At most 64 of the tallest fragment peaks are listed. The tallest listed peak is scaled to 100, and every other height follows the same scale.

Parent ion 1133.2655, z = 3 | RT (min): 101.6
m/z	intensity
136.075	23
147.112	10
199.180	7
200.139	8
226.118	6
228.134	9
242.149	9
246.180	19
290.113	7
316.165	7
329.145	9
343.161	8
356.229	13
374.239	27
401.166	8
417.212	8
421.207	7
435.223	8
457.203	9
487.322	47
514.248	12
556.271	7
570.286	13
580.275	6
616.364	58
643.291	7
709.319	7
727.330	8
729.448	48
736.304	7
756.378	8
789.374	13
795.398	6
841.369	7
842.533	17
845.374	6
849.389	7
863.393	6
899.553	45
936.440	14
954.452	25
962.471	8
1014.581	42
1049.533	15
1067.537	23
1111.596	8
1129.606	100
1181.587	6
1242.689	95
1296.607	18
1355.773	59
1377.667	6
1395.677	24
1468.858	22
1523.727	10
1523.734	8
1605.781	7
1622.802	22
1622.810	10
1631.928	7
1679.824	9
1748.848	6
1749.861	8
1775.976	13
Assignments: {"1129.61": "y10", "1242.69": "y11", "1355.77": "y12", "616.36": "y5", "729.45": "y6", "487.32": "y4", "899.55": "y8", "1014.58": "y9", "374.24": "y3", "954.45": "b8", "1395.68": "b12", "136.08": "imm(Y)", "1067.54": "b9", "1468.86": "y13", "1622.80": "b14", "246.18": "y2", "1296.61": "b11", "842.53": "y7", "1049.53": "b9-H2O", "936.44": "b8-H2O", "1775.98": "y16", "356.23": "y3-H2O", "147.11": "y1", "228.13": "int NL", "1679.82": "b15", "457.20": "int NDVQ", "329.15": "int NDV", "242.15": "int LQ", "435.22": "b4", "727.33": "b6", "1523.73": "b13", "401.17": "int LDDG", "343.16": "int IND", "417.21": "b4-H2O", "200.14": "int NL-CO", "1749.86": "b16-H2O 13C", "1111.60": "y10-H2O", "709.32": "b6-H2O", "421.21": "int GSYI", "316.17": "b3-H2O", "841.37": "b7", "1605.78": "b14-NH3", "1631.93": "y14", "1748.85": "b16-H2O", "1377.67": "b12-H2O", "580.28": "b5-H2O", "1181.59": "b10"}
Top candidate: FSVTYENLINDVQVGSYILLDDGLIELQVK (99%)
Modified residues: none | Chemical formula: C155H245N35O50 | Monoisotopic mass: 3396.7705 Da | Error: +1.2 ppm | Explained intensity: 87% | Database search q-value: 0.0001 | Source protein: Pyruvate kinase (pyk, Q99TG5) | Position in protein: 104-133 | Organism: Staphylococcus aureus | Residues whose order the peaks leave open: F1-T4, Y5-E6

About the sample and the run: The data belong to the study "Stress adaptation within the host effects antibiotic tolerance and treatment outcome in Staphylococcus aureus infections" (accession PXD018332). The sample material stems from Staphylococcus aureus. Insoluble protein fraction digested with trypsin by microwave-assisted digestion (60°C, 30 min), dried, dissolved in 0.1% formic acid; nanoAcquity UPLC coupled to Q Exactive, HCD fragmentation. The protease here was trypsin. Spectra from Q Exactive.